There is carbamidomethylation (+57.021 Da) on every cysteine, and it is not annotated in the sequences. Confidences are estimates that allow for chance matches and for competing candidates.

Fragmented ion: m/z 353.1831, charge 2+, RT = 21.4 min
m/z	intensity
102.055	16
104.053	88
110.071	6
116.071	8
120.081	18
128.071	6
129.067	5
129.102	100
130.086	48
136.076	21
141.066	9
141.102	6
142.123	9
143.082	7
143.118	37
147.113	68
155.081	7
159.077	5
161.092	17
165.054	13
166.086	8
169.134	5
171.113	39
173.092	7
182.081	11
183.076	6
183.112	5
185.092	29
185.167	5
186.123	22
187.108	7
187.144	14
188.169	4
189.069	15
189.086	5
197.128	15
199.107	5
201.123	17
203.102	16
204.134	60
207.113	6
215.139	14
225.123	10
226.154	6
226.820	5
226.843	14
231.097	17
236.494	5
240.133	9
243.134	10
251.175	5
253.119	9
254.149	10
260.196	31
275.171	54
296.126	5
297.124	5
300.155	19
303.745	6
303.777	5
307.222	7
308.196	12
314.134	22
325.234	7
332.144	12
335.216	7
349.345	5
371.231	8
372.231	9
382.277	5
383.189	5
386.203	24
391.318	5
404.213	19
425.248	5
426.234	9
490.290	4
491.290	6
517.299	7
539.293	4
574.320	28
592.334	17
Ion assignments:
147.113,y1+ +K
204.134,y2+ +G
275.171,y3+ +A
404.213,y4+ +E
517.299,y5+ +L
574.320,y6+ +G
189.069,b2+ +MG
129.102,y1-H2O+
130.086,y1-NH3+
186.123,y2-H2O+
187.108,y2-NH3+
386.203,y4-H2O+
300.155,internal-GLE
102.055,E immonium
104.053,M immonium
Proposed sequence: MGLEAGK (prob. 99%)
PTMs: none; Theoretical neutral mass: 704.3527 Da; Mass error: -1.5 ppm; Explained intensity: 46%; Bonds covered: 6 of 6; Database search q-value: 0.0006; Source protein: Cytochrome P450 4g1 (Cyp4g1, Q9V3S0); Residues: 182-188; Protein's organism: Drosophila melanogaster; Neutral mass: 704.352 Da; Order taken from the database: none

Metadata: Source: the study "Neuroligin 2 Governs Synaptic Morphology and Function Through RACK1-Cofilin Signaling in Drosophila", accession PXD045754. Taxon: Drosophila melanogaster. The study asks how Drosophila Neuroligin 2 (DNlg2) controls F-actin assembly at the neuromuscular junction. Mass spectrometry was used to find DNlg2-interacting proteins. One experiment used GFP-Trap pull-down of EGFP-tagged DNlg2 against a GFP-only control. The other used GST pull-downs of the extracellular and intracellular DNlg2 fragments incubated with adult fly head lysate. Recorded for this sample: extract: affinity pull-down. The proteins were cleaved with trypsin. MS instrument: Q Exactive | fragmentation: HCD.